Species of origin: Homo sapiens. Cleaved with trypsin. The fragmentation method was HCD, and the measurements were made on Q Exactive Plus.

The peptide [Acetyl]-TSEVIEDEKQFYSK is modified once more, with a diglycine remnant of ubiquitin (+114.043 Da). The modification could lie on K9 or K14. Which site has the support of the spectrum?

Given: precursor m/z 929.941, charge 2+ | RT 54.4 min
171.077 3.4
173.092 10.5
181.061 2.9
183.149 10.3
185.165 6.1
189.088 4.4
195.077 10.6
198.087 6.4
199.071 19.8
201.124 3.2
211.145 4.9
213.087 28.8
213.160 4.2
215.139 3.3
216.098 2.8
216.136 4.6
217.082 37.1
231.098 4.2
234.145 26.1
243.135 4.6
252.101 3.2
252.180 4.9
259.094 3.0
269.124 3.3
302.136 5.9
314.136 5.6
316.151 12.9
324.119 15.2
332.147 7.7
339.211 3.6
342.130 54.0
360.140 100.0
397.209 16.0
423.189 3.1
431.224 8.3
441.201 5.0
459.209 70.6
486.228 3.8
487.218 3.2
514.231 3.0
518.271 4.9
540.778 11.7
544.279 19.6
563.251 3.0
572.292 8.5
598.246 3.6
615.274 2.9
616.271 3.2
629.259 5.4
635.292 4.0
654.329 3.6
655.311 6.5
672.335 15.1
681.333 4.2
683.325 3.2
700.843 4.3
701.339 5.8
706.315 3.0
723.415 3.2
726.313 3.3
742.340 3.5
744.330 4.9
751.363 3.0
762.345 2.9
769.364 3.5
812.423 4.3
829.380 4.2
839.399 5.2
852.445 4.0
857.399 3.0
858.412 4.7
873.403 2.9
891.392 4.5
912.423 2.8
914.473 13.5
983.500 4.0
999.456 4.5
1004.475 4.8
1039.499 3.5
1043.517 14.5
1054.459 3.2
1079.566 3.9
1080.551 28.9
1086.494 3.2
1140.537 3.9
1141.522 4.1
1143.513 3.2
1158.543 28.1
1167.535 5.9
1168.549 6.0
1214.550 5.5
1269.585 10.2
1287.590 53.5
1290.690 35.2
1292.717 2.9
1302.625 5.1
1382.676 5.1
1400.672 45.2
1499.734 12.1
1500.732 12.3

Localization to K9 is in line with y2 at 234.145, y3 at 397.209 and y4 at 544.279; localization to K14 is not. K9 carries the modification: [Acetyl]-TSEVIEDEK[GG]QFYSK.

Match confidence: confident, 99%
Peak identities: int. VI-CO (185.165); int. SE-CO (189.088); int. SE-H2O (199.071); b2-H2O (213.087); int. VI (213.160); int. IE-CO (215.139); y2-H2O (216.136); int. SE (217.082); b2 (231.098); y2 (234.145); int. IE (243.135); int. SEV (316.151); a3 (332.147); b3-H2O (342.130); b3 (360.140); y3 (397.209); b4-H2O (441.201); b4 (459.209); int. DEK[GG] (487.218); int. K[GG]QF (518.271); y4 (544.279); b5 (572.292); int. DEK[GG]Q (615.274); y9-H2O++ (635.292); y5-H2O (654.329); y5-NH3 (655.311); y5 (672.335); int. K[GG]QFY (681.333); b6-H2O (683.325); y10++ (700.843); b6 (701.339); y13++ (858.412); y6 (914.473); y7 (1043.517); y8-H2O (1140.537); y8-NH3 (1141.522); y8 (1158.543); y9-H2O (1269.585); y9 (1287.590); y10 (1400.672); y11 (1499.734); y11 isotope (1500.732)